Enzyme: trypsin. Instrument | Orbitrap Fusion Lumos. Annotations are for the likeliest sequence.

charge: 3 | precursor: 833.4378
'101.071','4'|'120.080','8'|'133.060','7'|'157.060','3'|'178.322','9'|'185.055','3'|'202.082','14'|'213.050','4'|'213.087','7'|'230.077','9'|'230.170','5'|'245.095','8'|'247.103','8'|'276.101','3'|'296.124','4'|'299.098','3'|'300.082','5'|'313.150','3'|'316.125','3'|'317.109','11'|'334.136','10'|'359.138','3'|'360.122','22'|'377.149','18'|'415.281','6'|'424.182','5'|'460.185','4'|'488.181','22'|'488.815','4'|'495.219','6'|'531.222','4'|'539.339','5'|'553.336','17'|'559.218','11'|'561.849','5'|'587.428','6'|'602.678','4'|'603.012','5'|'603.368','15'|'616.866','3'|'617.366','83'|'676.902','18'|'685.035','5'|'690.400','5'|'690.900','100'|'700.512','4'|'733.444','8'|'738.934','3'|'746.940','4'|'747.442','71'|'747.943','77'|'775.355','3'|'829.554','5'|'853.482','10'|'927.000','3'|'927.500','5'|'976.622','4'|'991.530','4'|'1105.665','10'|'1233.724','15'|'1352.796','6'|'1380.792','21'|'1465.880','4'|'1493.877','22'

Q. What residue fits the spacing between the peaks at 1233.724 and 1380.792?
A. That is a gap of 147.068, so it matches phenylalanine (F) (residue mass 147.068).

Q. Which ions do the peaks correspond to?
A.
y1+ 133.06
y2+ 247.10
y3+ 334.14
b1+ 587.43
b2+ 700.51
b3+ 829.55
b3++ 415.28
b4+ 976.62
b4++ 488.82
b5+ 1105.67
b5++ 553.34
b6+ 1233.72
b6++ 617.37
b7+ 1380.79
b7++ 690.90
b8+ 1493.88
b8++ 747.44
b11++ 927.00
y2-NH3+ 230.08
y3-H2O+ 316.13
y3-NH3+ 317.11
b8-NH3++ 738.93
a7+ 1352.80
a8+ 1465.88
int SN 202.08
Q immonium 101.07
F immonium 120.08
tag ion 230.17
b8++ isotope 747.94
b11++ isotope 927.50

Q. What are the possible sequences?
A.
1. (+229.16)-K(+229.16)IEFEQFLPMMQAISNN (confidence 0.99)

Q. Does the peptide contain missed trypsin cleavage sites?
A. Number missed: 1, directly after K1.